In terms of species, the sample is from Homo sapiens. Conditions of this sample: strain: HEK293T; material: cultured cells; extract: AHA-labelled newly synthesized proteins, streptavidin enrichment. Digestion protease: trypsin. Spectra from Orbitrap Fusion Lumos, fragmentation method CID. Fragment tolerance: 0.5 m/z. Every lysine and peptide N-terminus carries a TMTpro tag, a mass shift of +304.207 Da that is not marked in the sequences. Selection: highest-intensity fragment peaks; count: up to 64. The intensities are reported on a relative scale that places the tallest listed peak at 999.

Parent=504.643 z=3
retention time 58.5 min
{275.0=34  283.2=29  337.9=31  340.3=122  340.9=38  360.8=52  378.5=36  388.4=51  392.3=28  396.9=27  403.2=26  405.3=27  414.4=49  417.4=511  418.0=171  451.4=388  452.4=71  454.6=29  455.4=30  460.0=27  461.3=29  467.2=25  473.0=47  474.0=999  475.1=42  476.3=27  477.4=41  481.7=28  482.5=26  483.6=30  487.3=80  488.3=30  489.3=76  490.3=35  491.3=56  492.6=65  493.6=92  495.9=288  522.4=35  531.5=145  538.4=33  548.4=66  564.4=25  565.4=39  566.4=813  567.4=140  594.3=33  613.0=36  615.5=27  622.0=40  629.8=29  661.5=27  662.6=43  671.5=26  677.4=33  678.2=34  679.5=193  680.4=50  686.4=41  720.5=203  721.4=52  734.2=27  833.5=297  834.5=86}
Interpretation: M[+15.9949]IGPIIDK as its M+1 isotope - 85% or MENRLLK - 10%
Molecular formula: C56[13C]14H121N11[15N]4O18S | Matched intensity: 43% | Precursor neutral mass: 1510.907 Da (M+1 peak)
Annotation for the first candidate: 340.3 y3 2+, 451.4 y1, 474.0 y6 2+, 565.4 b2, 566.4 y2, 567.4 y2 iso1, 679.5 y3, 680.4 y3 iso1